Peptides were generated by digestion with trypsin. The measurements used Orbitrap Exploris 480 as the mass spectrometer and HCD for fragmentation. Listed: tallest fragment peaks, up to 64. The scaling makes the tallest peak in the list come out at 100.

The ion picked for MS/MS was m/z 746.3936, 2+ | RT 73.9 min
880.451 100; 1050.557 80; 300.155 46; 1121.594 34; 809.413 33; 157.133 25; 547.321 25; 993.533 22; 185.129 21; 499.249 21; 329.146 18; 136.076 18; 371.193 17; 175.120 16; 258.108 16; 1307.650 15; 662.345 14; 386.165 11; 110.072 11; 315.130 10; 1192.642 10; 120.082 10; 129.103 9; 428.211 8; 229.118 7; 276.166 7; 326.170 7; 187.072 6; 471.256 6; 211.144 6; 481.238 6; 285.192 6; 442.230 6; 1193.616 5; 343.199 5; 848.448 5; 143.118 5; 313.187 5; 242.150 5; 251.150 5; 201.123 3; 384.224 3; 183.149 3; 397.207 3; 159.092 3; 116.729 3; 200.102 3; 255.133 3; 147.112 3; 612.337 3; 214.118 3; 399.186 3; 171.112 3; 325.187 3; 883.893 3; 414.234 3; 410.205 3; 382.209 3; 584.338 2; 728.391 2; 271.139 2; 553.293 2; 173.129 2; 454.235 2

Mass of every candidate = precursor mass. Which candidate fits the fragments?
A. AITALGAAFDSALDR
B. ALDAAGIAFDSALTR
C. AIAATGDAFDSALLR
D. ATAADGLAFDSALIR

Answer: B
Matched ions (b and y): 3 for A, 17 for B, 3 for C and 1 for D.

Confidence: near certain
Peaks accounted for: 175.120 y1, 276.166 y2, 547.321 y5, 662.345 y6, 809.413 y7, 880.451 y8, 993.533 y9, 1050.557 y10, 1121.594 y11, 1192.642 y12, 1307.650 y13, 185.129 b2, 300.155 b3, 371.193 b4, 442.230 b5, 499.249 b6, 612.337 b7, 481.238 b6-H2O, 157.133 a2, 343.199 a4, 414.234 a5, 471.256 a6, 584.338 a7, 143.118 int. GI-CO, 171.112 int. GI, 187.072 int. DA, 200.102 int. AAG, 201.123 int. LD-CO, 229.118 int. LD, 242.150 int. AGI, 258.108 int. DAA, 313.187 int. AAGI, 315.130 int. DAAG, 120.082 immonium F